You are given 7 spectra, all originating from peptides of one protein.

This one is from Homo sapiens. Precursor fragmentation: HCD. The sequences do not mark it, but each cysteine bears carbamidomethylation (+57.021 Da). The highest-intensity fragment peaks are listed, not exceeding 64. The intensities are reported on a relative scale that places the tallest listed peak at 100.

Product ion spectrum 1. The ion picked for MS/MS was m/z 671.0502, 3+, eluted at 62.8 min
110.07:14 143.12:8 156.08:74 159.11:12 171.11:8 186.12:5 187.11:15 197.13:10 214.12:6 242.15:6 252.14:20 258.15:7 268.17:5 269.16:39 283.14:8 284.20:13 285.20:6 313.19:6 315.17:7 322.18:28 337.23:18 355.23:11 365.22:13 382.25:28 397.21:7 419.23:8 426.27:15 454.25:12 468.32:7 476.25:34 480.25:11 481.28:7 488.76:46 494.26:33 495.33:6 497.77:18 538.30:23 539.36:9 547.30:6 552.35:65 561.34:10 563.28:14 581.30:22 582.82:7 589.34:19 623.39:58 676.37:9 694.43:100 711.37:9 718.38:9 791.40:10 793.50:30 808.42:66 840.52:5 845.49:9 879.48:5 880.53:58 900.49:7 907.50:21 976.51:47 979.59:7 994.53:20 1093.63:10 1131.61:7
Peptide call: (-17.03)-QLPPGLESLNVSVAAGILLH
Confidence: 0.99
Marked peaks:
  156.08 y1
  269.16 y2
  382.25 y3
  495.33 y4
  552.35 y5
  623.39 y6
  694.43 y7
  793.50 y8
  880.53 y9
  979.59 y10
  1093.63 y11
  845.49 y17²⁺
  322.18 b3
  419.23 b4
  476.25 b5
  589.34 b6
  718.38 b7
  1131.61 b11
  900.49 b9-H2O
  197.13 a2
  561.34 a6
  143.12 GL-CO internal
  159.11 VS-CO internal
  171.11 GL internal
  186.12 NV-CO internal
  187.11 VS internal
  214.12 NV internal
  242.15 VAA internal
  252.14 PPG internal
  258.15 SVA internal
  268.17 PGL internal
  284.20 GIL internal
  313.19 AAGI internal
  315.17 SLN internal
  355.23 AGIL internal
  365.22 LPPG internal
  397.21 PGLE internal
  494.26 PPGLE internal
  581.30 PPGLES internal
  110.07 imm. H

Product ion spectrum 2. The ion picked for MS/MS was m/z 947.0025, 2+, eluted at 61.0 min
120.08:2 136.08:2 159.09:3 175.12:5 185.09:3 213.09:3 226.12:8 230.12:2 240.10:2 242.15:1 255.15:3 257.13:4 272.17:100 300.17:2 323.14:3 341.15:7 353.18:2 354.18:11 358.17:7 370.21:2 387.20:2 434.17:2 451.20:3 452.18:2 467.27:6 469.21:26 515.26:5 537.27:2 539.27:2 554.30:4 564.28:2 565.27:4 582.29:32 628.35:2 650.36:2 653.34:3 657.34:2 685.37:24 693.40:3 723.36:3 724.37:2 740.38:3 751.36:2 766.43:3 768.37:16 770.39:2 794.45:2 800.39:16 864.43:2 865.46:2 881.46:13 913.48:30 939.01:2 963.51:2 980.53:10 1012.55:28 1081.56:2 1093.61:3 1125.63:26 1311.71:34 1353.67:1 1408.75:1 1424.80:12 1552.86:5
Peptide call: DPQQLWLVLDGIQDPR
Confidence: 0.99
Marked peaks:
  175.12 y1
  272.17 y2
  387.20 y3
  515.26 y4
  685.37 y6
  800.39 y7
  913.48 y8
  1012.55 y9
  1125.63 y10
  1311.71 y11
  1424.80 y12
  1552.86 y13
  213.09 b2
  341.15 b3
  469.21 b4
  582.29 b5
  768.37 b6
  881.46 b7
  980.53 b8
  1093.61 b9
  255.15 y2-NH3
  323.14 b3-H2O
  451.20 b4-H2O
  452.18 b4-NH3
  564.28 b5-H2O
  565.27 b5-NH3
  864.43 b7-NH3
  185.09 a2
  554.30 a5
  740.38 a6
  226.12 PQ internal
  242.15 QL internal
  257.13 QQ internal
  300.17 LW internal
  354.18 PQQ internal
  370.21 QQL internal
  467.27 PQQL internal
  653.34 PQQLW internal
  766.43 PQQLWL internal
  159.09 imm. W

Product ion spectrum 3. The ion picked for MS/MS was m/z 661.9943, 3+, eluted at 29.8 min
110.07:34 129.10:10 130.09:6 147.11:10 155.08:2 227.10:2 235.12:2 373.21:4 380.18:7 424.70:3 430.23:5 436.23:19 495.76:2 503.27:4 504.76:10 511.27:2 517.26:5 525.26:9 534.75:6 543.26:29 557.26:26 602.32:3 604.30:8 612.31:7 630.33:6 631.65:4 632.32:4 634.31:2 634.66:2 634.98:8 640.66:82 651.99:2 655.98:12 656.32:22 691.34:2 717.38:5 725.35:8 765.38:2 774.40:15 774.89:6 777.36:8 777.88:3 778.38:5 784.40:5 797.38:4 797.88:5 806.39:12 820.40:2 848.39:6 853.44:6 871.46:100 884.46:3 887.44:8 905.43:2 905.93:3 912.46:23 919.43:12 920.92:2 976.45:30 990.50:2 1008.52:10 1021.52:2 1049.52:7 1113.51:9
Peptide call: RSEGLSM(+15.99)AQHPGLSSGPEK
Confidence: 0.99
Marked peaks:
  147.11 y1
  373.21 y3
  430.23 y4
  517.26 y5
  604.30 y6
  717.38 y7
  774.40 y8
  871.46 y9
  436.23 y9²⁺
  1008.52 y10
  504.76 y10²⁺
  630.33 b6
  777.36 b7
  848.39 b8
  424.70 b8²⁺
  976.45 b9
  1113.51 b10
  557.26 b10²⁺
  634.31 b12²⁺
  777.88 b15²⁺
  806.39 b16²⁺
  919.43 b18²⁺
  129.10 y1-H2O
  130.09 y1-NH3
  853.44 y9-H2O
  990.50 y10-H2O
  495.76 y10-H2O²⁺
  905.43 y18-H2O²⁺
  905.93 y18-NH3²⁺
  612.31 b6-H2O
  380.18 b7-H2O²⁺
  784.40 b8-CH4SO
  912.46 b9-CH4SO
  1049.52 b10-CH4SO
  725.35 b14-H2O²⁺
  797.38 b16-H2O²⁺
  797.88 b16-NH3²⁺
  820.40 a8
  640.66 parent-CH4SO³⁺
  655.98 parent-H2O³⁺
  656.32 parent-NH3³⁺
  155.08 PG internal
  227.10 PE internal
  235.12 HP internal
  110.07 imm. H
  778.38 b15²⁺ iso1

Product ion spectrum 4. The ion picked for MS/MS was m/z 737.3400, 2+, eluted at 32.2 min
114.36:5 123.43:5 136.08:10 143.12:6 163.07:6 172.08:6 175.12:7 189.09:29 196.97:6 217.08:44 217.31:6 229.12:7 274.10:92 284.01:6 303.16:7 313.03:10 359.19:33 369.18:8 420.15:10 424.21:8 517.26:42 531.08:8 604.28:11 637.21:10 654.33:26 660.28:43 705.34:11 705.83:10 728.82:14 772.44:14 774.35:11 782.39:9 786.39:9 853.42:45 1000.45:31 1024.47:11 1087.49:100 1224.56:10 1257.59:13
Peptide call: SEGLSM(+15.99)AQHPGLSSG
Confidence: 0.99
Marked peaks:
  163.07 y2
  517.26 y6
  654.33 y7
  782.39 y8
  853.42 y9
  1000.45 y10
  1087.49 y11
  1257.59 y13
  217.08 b2
  274.10 b3
  1224.56 b12
  369.18 b4-H2O
  604.28 b12-NH3²⁺
  189.09 a2
  705.34 parent-CH4SO²⁺
  728.82 parent-NH3²⁺

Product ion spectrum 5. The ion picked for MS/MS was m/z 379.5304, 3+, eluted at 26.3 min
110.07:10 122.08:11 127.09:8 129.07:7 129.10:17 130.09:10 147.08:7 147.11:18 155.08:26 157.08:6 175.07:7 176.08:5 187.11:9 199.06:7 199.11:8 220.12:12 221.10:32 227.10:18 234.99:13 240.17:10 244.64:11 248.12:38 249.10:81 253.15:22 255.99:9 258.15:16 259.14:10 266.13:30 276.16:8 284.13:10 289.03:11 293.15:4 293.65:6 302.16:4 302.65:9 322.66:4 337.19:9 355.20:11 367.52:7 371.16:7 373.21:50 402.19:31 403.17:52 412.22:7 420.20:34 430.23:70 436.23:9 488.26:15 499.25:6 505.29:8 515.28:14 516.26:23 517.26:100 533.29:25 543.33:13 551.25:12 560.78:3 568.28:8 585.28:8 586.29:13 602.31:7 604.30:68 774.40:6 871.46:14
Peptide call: QHPGLSSGPEK
Confidence: 0.99
Marked peaks:
  147.11 y1
  276.16 y2
  373.21 y3
  187.11 y3²⁺
  430.23 y4
  517.26 y5
  259.14 y5²⁺
  604.30 y6
  302.65 y6²⁺
  774.40 y8
  871.46 y9
  436.23 y9²⁺
  266.13 b2
  420.20 b4
  533.29 b5
  129.10 y1-H2O
  130.09 y1-NH3
  258.15 y2-H2O
  355.20 y3-H2O
  412.22 y4-H2O
  499.25 y5-H2O
  586.29 y6-H2O
  293.65 y6-H2O²⁺
  248.12 b2-H2O
  249.10 b2-NH3
  402.19 b4-H2O
  403.17 b4-NH3
  515.28 b5-H2O
  516.26 b5-NH3
  602.31 b6-H2O
  505.29 a5
  127.09 PG-CO internal
  147.08 SS-CO internal
  155.08 PG internal
  175.07 SS internal
  199.11 PE-CO internal
  227.10 PE internal
  284.13 GPE internal
  371.16 SGPE internal
  110.07 imm. H

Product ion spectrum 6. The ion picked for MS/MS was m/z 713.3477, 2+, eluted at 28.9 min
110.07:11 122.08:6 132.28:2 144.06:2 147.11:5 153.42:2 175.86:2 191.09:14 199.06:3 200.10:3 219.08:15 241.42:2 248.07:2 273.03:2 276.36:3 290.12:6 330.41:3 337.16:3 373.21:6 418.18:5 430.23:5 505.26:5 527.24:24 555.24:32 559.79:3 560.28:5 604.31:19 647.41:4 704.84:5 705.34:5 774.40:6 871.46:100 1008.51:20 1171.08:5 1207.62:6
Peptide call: SMAQHPGLSSGPEK
Confidence: 0.99
Marked peaks:
  147.11 y1
  373.21 y3
  430.23 y4
  774.40 y8
  871.46 y9
  1008.51 y10
  1207.62 y12
  604.31 y12²⁺
  219.08 b2
  290.12 b3
  418.18 b4
  555.24 b5
  527.24 b11²⁺
  559.79 y11-H2O²⁺
  560.28 y11-NH3²⁺
  191.09 a2
  704.84 parent-NH3²⁺
  200.10 AQ internal
  337.16 AQH internal
  110.07 imm. H

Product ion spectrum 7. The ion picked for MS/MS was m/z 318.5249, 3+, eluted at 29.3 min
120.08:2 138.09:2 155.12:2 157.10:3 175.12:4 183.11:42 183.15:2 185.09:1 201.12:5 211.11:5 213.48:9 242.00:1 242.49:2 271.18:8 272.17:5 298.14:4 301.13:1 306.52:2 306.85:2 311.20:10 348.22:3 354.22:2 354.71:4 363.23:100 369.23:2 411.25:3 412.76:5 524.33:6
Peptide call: EVSPLRPR
Confidence: 0.99
Marked peaks:
  175.12 y1
  272.17 y2
  271.18 y4²⁺
  213.48 y5³⁺
  363.23 y6²⁺
  242.49 y6³⁺
  412.76 y7²⁺
  411.25 y3-NH3
  524.33 y4-NH3
  311.20 y5-NH3²⁺
  354.22 y6-H2O²⁺
  354.71 y6-NH3²⁺
  211.11 b2-H2O
  298.14 b3-H2O
  201.12 a2
  157.10 SP-CO internal
  185.09 SP internal

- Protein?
  rRNA methyltransferase 1, mitochondrial (MRM1, Q6IN84).

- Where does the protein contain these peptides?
  EVSPLRPR (122-129), DPQQLWLVLDGIQDPR (142-157), QLPPGLESLNVSVAAGILLH (282-301), RSEGLSMAQHPGLSSGPEK (329-347), SEGLSMAQHPGLSSG (330-344), SMAQHPGLSSGPEK (334-347), QHPGLSSGPEK (337-347).

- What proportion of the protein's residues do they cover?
  63 of 353 residues, which is 18%.